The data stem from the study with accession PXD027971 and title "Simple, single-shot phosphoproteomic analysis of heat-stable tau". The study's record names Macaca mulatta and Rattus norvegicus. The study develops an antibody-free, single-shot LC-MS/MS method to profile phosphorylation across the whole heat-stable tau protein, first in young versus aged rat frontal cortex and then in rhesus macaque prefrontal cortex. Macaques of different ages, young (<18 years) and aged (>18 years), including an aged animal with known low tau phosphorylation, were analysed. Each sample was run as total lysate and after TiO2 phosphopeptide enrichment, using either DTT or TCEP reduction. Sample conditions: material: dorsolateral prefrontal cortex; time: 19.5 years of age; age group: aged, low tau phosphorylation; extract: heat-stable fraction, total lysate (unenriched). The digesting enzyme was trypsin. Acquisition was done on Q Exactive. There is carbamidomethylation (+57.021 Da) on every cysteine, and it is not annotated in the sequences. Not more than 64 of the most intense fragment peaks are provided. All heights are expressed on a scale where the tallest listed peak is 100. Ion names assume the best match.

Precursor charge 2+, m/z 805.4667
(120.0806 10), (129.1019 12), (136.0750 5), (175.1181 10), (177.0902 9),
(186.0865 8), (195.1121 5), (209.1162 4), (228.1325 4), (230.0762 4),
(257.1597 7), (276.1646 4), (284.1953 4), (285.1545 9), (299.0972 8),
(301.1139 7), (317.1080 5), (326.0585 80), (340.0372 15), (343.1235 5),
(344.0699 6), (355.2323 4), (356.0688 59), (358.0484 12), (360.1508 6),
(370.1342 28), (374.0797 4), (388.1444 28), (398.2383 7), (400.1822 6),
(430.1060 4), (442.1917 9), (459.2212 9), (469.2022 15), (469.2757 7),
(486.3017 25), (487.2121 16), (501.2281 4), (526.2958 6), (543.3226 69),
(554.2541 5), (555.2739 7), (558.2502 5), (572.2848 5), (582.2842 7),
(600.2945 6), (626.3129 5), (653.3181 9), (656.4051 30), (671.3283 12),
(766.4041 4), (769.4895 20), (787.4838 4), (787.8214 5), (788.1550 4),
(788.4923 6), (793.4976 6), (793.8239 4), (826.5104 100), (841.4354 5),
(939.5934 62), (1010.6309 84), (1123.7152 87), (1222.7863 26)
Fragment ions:
y1	175.1181
GGA internal	186.0865
GAV internal	228.1325
DGG internal	230.0762
y2	276.1646
AVL internal	284.1953
GGAV internal	285.1545
b4-H2O	299.0972
DGGA internal	301.1139
b4	317.1080
AVLA internal	355.2323
a5	360.1508
b5-H2O	370.1342
b5	388.1444
a6	459.2212
b6-H2O	469.2022
y4-NH3	469.2757
y4	486.3017
b6	487.2121
y5-NH3	526.2958
y5	543.3226
b7-H2O	582.2842
b7	600.2945
b8-H2O	653.3181
y6	656.4051
b8	671.3283
b9-H2O	766.4041
y7	769.4895
y8	826.5104
b10	841.4354
y9	939.5934
y10	1010.6309
y11	1123.7152
y12	1222.7863
ID: SDGGAVLALGLLGPITR (almost certain, 99%)
Modified residues: none
Formula: C71H124N20O22
Share of listed intensity explained: 70%
Bond coverage: 12 of 16
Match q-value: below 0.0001
Precursor neutral mass: 1608.919 Da
Stretches of unproven order: S1-G4, P14-I15